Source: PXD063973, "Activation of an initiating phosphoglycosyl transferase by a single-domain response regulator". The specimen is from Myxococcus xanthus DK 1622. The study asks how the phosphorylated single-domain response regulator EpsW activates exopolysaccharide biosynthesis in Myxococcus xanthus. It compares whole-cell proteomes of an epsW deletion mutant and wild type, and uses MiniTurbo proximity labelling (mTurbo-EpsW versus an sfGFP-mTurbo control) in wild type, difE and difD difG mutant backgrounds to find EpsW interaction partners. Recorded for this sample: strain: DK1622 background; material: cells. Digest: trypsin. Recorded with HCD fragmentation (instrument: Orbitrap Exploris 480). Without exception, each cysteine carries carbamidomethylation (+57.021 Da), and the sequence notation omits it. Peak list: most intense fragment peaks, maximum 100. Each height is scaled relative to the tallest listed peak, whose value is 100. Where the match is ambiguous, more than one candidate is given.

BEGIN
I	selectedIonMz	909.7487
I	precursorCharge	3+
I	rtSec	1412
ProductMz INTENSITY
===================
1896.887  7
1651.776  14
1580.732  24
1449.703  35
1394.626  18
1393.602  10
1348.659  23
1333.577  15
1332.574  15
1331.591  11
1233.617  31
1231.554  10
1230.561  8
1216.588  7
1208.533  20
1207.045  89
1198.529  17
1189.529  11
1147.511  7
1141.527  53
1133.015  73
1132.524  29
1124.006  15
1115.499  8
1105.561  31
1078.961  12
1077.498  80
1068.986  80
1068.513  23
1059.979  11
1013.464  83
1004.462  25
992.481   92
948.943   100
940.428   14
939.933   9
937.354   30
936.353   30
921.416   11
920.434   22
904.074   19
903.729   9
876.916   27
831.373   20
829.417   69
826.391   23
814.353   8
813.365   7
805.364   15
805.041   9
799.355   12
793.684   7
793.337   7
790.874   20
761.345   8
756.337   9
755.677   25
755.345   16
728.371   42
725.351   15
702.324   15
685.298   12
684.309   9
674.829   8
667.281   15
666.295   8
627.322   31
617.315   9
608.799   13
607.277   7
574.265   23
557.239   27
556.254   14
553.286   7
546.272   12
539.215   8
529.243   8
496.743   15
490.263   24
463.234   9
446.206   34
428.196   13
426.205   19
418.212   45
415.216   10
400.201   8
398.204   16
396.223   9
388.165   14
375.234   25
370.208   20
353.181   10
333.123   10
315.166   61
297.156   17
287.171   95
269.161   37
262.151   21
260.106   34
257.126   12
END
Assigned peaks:
262.151: y2
375.234: y3
490.263: y4
627.322: y5
728.371: y6
829.417: y7
415.216: y7²⁺
992.481: y8
496.743: y8²⁺
1105.561: y9
553.286: y9²⁺
1233.617: y10
617.315: y10²⁺
1348.659: y11
674.829: y11²⁺
1449.703: y12
725.351: y12²⁺
1580.732: y13
790.874: y13²⁺
1651.776: y14
826.391: y14²⁺
876.916: y15²⁺
920.434: y16²⁺
1896.887: y17
948.943: y17²⁺
1013.464: y18²⁺
1077.498: y19²⁺
1141.527: y20²⁺
1207.045: y21²⁺
315.166: b4
446.206: b5
574.265: b6
702.324: b7
831.373: b8
1147.511: b12
1216.588: y10-NH3
608.799: y10-NH3²⁺
939.933: y17-H2O²⁺
940.428: y17-NH3²⁺
1004.462: y18-H2O²⁺
1068.986: y19-NH3²⁺
1132.524: y20-H2O²⁺
1133.015: y20-NH3²⁺
1198.529: y21-NH3²⁺
297.156: b4-H2O
428.196: b5-H2O
556.254: b6-H2O
557.239: b6-NH3
684.309: b7-H2O
685.298: b7-NH3
813.365: b8-H2O
287.171: a4
418.212: a5
546.272: a6
904.074: parent-NH3³⁺
257.126: internal QQ
260.106: internal MQ
388.165: internal MQQ
Suggested sequence: GSGIMQQEGSTAMTDQLYTTHDISR
Match probability: 0.99
Runners-up: -
Modified residues: none | Chemical formula: C111H179N33O43S2 | Calculated mass: 2726.2276 Da | Error: -1.2 ppm | Intensity explained: 76% | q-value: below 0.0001 | Protein's organism: Myxococcus xanthus | Measured neutral mass: 2726.224 Da | Order taken from the database: G1-I4, S24-R25